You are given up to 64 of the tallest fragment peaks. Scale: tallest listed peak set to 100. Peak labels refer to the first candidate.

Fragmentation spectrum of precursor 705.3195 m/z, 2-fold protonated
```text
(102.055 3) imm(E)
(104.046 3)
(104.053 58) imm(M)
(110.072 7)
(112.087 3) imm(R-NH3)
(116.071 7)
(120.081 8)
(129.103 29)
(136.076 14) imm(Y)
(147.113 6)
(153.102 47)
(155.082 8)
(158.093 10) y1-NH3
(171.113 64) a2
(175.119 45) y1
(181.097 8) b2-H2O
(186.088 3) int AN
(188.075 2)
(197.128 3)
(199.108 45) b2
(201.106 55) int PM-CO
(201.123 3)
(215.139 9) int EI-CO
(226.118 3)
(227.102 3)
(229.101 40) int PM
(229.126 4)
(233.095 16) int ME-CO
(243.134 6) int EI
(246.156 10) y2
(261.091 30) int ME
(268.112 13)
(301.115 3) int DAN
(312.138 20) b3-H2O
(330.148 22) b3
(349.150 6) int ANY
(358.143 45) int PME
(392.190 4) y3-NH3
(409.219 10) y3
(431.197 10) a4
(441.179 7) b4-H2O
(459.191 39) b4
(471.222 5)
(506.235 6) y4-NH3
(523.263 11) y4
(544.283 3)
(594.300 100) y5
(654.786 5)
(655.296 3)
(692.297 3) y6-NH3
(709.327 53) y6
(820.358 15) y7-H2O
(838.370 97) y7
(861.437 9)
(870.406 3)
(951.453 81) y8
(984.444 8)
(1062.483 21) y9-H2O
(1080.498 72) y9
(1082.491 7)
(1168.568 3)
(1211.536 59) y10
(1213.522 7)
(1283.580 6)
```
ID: TPMEIEDANYAR (near certain, 99%)
Modifications: none; Elemental formula: C59H92N16O22S; Error: -3.4 ppm; Intensity explained: 84%; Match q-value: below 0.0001; Protein match: HMG box domain-containing protein (NCU02695, Q7SH34); Location: 220-231; Stretches of unproven order: T1-P2

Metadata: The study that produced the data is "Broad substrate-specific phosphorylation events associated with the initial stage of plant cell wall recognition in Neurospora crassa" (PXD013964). The sample was obtained from Neurospora crassa. Recorded for this sample: strain: FGSC 2489; genotype: wild type; medium: Vogel's salts, pre-grown on 2% sucrose; treatment: D-galacturonic acid + L-rhamnose; dose: 1 mM each; time: 2 minute. Digestion enzyme: trypsin. The mass spectrometer used for acquisition was Q Exactive.